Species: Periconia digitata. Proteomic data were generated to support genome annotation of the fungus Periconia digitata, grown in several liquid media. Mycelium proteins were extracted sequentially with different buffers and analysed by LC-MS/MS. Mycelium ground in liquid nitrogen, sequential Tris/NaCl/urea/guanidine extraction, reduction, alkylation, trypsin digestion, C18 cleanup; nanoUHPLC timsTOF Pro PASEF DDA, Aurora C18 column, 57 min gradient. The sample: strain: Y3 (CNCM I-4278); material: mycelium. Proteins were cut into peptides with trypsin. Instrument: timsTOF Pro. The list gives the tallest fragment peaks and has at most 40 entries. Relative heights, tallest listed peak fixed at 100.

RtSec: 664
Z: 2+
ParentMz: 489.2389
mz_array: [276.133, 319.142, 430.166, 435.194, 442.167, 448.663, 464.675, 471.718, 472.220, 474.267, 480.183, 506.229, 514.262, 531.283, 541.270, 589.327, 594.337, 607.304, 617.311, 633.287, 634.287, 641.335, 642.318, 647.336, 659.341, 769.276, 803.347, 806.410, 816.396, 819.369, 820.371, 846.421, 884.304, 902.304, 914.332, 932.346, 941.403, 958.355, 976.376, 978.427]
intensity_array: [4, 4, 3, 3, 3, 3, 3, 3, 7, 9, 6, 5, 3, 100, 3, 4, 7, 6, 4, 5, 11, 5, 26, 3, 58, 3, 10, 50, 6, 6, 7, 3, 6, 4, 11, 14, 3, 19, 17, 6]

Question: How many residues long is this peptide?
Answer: The peptide has 9 residues.

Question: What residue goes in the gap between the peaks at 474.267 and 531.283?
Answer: The interval measures 57.016 and matches glycine (G), residue mass 57.021.

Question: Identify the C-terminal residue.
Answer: The residue is arginine (R).

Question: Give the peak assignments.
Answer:
- y4, 474.267
- y5, 531.283
- y6, 659.341
- y7, 806.410
- b3, 319.142
- b8, 803.347
- y5-NH3, 514.262
- y6-H2O, 641.335
- y6-NH3, 642.318
- b4-NH3, 430.166
- int(FQ), 276.133

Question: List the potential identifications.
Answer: GNFQGGIER [0.98]

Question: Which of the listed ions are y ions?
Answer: y4, y5, y6 and y7.

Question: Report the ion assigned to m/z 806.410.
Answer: Peak at m/z 806.410, assigned y7: the last 7 residues (FQGGIER), charge 1+.

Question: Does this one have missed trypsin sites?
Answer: No site was missed.

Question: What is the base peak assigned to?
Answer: At m/z 531.283: y5, corresponding to the last 5 residues (GGIER), charge 1+.